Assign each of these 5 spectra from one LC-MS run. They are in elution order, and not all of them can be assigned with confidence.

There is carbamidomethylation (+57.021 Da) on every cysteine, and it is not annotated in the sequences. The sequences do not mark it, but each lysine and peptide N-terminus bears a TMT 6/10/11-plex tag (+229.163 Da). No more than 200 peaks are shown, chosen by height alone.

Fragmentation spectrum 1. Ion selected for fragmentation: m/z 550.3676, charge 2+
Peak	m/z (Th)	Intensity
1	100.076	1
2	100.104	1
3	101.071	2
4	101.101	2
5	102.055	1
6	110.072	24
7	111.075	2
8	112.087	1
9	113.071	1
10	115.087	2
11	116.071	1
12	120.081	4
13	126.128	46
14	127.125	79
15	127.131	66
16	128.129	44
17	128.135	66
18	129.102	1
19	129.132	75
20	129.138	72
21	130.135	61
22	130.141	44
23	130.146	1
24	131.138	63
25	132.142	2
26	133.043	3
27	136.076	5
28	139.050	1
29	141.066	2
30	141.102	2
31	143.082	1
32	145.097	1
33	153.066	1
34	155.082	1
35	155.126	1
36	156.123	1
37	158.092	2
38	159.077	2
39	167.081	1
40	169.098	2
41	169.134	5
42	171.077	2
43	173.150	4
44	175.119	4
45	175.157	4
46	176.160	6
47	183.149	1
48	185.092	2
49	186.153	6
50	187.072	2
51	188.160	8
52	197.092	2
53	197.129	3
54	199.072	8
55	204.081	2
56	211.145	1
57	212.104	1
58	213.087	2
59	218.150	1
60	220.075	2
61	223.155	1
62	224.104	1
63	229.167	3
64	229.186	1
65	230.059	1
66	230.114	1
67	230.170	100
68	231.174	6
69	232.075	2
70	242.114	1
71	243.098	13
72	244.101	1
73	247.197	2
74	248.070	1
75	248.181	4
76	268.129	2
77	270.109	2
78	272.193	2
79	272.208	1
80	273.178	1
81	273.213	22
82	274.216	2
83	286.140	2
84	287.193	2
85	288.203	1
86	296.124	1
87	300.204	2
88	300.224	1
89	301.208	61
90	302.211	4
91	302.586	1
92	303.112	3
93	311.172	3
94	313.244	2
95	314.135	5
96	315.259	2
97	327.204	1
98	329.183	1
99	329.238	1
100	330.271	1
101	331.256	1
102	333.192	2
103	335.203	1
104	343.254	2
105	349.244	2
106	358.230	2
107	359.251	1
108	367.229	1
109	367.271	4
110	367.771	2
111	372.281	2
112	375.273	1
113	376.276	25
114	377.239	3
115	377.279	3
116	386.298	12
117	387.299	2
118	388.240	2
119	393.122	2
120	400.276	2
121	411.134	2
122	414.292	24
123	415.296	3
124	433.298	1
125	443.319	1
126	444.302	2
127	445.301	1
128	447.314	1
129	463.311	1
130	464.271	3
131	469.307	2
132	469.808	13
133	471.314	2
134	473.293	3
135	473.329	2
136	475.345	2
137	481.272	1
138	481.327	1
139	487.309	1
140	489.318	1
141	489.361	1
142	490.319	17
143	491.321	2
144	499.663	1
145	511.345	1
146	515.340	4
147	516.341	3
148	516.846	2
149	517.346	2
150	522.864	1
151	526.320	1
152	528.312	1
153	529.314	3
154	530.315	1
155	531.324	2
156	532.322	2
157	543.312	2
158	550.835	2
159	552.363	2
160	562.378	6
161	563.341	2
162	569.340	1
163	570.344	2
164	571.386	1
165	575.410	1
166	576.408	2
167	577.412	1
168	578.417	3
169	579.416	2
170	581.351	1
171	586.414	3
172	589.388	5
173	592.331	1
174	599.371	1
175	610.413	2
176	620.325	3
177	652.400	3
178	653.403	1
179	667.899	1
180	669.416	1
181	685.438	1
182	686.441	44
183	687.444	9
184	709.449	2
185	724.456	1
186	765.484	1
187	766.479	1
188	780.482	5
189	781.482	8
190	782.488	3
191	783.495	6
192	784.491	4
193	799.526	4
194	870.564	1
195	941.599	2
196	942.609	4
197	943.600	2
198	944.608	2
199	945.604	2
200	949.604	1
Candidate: none found

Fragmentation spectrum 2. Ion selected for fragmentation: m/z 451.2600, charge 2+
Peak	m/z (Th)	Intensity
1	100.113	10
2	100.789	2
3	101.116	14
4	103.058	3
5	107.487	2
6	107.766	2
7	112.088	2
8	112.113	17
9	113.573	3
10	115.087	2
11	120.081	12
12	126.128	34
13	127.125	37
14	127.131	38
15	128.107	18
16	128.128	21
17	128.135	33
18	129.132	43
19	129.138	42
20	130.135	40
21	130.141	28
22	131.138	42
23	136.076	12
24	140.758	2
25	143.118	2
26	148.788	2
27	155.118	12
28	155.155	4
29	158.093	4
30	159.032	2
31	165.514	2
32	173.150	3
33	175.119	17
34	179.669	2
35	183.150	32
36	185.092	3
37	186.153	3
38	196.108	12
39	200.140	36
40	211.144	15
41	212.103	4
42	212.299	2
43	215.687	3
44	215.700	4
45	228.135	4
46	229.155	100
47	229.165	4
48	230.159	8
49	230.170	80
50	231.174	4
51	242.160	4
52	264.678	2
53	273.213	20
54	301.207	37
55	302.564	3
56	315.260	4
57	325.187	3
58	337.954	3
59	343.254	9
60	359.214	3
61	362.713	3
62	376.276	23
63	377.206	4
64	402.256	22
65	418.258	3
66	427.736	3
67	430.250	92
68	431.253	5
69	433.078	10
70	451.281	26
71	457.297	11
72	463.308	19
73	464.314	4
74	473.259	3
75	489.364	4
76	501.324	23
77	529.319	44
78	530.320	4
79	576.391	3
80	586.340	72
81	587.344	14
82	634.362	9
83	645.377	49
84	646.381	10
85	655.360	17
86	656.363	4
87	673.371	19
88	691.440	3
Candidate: unidentified

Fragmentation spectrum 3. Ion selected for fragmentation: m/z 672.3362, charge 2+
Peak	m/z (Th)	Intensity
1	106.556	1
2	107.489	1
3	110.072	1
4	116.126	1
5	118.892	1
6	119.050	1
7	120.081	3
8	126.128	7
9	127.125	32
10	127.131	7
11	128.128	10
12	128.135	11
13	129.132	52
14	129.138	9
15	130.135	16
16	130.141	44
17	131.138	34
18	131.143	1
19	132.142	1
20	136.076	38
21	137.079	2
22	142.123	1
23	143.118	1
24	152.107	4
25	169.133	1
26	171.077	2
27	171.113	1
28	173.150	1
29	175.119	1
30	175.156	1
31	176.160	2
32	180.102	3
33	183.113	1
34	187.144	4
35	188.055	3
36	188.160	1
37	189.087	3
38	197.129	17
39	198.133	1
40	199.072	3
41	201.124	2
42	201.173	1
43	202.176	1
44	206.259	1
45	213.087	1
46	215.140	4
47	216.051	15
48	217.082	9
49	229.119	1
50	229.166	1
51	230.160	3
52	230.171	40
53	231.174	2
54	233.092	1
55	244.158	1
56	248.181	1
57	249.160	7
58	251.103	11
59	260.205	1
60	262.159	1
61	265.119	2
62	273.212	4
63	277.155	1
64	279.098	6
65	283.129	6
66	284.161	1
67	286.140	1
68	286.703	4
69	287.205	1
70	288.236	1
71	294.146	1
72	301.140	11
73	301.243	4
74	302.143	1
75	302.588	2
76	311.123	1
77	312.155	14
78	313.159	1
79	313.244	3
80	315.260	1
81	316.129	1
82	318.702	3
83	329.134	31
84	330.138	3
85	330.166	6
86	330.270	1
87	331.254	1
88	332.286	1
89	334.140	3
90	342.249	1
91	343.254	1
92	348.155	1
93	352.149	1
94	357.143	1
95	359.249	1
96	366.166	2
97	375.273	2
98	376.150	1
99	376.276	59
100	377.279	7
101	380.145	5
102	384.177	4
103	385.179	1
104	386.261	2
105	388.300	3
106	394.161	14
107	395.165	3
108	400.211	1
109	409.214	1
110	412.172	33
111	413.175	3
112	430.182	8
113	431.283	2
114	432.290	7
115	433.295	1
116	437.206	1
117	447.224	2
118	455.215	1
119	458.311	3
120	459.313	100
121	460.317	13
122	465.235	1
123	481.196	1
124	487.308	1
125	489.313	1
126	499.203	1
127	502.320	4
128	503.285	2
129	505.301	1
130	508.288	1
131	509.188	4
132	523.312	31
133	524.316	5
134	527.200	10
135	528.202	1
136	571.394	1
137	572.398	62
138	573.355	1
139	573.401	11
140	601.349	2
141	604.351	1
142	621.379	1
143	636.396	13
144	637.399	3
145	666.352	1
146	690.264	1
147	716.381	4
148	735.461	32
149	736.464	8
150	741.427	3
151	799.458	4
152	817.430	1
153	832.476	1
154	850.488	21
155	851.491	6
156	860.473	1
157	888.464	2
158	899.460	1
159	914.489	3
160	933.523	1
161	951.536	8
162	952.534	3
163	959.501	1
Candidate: unassigned

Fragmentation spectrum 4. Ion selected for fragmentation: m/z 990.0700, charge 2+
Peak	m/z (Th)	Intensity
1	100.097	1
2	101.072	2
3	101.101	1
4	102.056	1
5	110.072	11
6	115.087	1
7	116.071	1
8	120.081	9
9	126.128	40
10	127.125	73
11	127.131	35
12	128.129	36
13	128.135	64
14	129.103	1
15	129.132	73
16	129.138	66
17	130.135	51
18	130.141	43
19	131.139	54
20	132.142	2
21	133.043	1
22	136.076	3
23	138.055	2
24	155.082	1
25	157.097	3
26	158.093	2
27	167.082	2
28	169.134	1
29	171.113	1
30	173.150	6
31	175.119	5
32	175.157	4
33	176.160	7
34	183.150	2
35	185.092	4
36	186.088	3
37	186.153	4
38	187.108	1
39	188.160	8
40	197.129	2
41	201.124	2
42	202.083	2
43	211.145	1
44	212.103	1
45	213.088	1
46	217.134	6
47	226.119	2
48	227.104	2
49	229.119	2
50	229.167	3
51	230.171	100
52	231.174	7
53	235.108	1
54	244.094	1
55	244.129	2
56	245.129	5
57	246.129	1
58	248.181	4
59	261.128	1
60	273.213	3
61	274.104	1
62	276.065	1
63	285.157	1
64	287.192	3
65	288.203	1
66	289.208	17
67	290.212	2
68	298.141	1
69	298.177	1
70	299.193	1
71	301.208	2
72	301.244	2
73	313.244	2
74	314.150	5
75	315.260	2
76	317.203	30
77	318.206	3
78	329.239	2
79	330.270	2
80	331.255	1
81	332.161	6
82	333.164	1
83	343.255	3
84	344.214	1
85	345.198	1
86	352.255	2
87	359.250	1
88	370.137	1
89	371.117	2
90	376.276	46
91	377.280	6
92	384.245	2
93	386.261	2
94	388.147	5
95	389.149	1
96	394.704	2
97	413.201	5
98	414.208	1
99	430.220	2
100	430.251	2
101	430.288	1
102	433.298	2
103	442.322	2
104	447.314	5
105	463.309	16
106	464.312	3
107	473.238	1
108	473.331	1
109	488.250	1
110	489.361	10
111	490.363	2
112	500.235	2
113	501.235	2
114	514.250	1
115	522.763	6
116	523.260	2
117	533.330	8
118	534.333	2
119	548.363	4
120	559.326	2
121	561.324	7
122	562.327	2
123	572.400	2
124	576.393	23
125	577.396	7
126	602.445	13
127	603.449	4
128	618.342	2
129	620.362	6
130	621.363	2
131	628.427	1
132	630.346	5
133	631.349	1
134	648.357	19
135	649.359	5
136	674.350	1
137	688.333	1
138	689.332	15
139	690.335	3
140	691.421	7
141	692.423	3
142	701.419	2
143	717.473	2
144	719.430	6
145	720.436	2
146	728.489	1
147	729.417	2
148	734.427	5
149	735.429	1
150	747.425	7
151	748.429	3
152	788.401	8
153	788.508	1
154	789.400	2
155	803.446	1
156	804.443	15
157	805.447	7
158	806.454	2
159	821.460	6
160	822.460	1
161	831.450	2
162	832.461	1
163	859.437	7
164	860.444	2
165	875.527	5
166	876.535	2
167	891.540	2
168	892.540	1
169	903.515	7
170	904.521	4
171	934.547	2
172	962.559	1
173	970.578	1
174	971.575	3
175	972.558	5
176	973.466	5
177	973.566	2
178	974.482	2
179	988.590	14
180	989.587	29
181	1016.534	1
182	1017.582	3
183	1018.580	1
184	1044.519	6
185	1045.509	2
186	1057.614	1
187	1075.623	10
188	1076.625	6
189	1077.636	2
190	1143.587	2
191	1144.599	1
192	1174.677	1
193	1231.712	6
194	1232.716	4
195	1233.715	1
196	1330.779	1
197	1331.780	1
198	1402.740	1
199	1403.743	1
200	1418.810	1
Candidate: no reliable match

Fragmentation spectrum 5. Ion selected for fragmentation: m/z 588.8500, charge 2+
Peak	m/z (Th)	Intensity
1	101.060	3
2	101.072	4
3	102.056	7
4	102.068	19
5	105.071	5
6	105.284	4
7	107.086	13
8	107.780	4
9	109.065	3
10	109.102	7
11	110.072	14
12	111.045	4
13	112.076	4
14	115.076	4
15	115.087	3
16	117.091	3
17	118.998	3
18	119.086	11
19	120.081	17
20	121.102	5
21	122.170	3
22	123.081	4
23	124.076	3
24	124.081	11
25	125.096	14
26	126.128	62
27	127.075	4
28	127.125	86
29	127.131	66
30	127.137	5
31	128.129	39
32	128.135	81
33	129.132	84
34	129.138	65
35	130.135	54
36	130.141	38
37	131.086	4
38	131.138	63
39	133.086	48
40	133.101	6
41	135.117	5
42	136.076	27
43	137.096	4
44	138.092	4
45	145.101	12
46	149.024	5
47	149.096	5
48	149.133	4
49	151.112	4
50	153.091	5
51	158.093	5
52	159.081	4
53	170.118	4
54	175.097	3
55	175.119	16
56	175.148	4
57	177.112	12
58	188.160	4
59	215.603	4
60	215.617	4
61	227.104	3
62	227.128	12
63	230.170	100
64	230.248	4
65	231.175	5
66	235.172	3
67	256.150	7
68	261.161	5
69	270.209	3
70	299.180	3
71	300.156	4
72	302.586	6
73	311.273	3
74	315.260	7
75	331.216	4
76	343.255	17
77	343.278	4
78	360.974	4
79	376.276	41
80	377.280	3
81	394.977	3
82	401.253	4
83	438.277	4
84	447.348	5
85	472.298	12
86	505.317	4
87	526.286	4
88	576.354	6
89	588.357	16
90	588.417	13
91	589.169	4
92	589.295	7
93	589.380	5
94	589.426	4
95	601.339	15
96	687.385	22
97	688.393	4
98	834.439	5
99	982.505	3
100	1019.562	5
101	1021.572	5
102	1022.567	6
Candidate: no peptide assigned

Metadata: Species of origin: Mus musculus. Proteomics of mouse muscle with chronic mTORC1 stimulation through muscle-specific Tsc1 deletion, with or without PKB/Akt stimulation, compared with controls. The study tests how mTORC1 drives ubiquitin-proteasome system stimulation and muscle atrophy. Experimental condition: material: skeletal muscle. The protease used was trypsin. Data acquired on Q Exactive HF.